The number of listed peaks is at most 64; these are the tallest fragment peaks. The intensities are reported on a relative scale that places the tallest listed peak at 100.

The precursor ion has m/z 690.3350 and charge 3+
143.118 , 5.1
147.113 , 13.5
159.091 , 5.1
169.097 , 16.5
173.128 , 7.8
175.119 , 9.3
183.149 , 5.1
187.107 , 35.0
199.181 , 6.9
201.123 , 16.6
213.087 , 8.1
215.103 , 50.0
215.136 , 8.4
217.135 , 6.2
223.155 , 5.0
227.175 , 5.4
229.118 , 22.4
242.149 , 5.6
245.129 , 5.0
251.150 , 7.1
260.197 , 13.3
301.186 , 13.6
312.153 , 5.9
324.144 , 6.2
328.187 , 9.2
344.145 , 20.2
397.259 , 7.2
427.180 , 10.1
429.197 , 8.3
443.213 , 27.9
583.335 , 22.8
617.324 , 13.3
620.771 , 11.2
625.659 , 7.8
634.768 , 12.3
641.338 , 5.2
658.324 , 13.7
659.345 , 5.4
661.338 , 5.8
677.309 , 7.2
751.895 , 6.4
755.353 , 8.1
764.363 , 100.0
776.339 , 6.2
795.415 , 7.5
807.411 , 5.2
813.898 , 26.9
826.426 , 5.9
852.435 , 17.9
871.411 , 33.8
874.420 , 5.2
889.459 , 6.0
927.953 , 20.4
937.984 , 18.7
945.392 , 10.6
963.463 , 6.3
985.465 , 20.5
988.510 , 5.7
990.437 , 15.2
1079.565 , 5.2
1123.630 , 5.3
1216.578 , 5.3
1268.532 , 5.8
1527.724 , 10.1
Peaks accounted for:
| m/z | ion |
|---|---|
| 147.11 | y1 |
| 260.20 | y2 |
| 397.26 | y3 |
| 583.34 | y4 |
| 795.42 | y6 |
| 852.44 | y7 |
| 1079.57 | y9 |
| 1216.58 | y10 |
| 658.32 | y11++ |
| 1527.72 | y13 |
| 764.36 | y13++ |
| 813.90 | y14++ |
| 871.41 | y15++ |
| 927.95 | y16++ |
| 985.47 | y17++ |
| 215.10 | b2 |
| 328.19 | b3 |
| 443.21 | b4 |
| 990.44 | b9 |
| 963.46 | y8-NH3 |
| 755.35 | y13-H2O++ |
| 187.11 | a2 |
| 201.12 | DI-CO internal |
| 213.09 | PD internal |
| 223.16 | HL-CO internal |
| 229.12 | DI internal |
| 251.15 | HL internal |
| 312.15 | DVP internal |
| 324.14 | WH internal |
| 344.15 | DID internal |
| 427.18 | DVPD internal |
| 159.09 | imm. W |
Candidate sequences:
1. VDIDVPDVDVQGPDWHLK plus a sodium ion in place of a proton (+21.982 Da), site not determined	90%
Source protein: Neuroblast differentiation-associated protein AHNAK (AHNAK, Q09666)

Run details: The study's record names Homo sapiens and Mus musculus. The proteins underwent trypsin digestion. Instrument for these spectra: Q Exactive.